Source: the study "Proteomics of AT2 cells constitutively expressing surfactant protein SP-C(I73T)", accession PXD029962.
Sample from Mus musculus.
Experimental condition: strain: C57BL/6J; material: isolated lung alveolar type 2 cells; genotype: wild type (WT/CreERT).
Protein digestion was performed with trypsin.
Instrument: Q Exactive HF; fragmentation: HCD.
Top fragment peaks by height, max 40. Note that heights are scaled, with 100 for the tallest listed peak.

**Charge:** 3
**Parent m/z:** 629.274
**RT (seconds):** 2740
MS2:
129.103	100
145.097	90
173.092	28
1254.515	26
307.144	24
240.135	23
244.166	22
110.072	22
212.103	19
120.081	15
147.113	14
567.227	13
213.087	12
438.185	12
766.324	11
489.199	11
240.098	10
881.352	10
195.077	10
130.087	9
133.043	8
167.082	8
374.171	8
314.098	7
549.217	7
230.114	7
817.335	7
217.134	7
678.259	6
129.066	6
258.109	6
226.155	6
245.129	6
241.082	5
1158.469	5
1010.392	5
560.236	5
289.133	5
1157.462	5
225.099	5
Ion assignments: immonium F = 120.081; y1-H2O = 129.103; y1-NH3 = 130.087; immonium C(cam) = 133.043; a2 = 145.097; y1 = 147.113; b2 = 173.092; PF-CO internal = 217.134; KP internal = 226.155; QE-CO internal = 230.114; QE-H2O internal = 240.098; PF internal = 245.129; QE internal = 258.109; y2-H2O = 289.133; y2 = 307.144; PFE internal = 374.171; y3 = 438.185; PFED internal = 489.199; y4-H2O = 549.217; PFEDA internal = 560.236; y4 = 567.227; y5-NH3 = 678.259; y6 = 766.324; y7 = 881.352; y8 = 1010.392; y9 = 1157.462; y9 isotope = 1158.469; y10 = 1254.515
Peptide matches:
- TADSEKPFEDAQEMC[Carbamidomethyl]K, probability 99%
Modifications: carbamidomethylation on C15
Chemical formula: C77H120N20O31S2
Calculated mass: 1884.7870 Da
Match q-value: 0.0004
Protein match: Pulmonary surfactant-associated protein D (Sftpd, P50404)
Organism: Mus musculus
Measured neutral mass: 1884.800 Da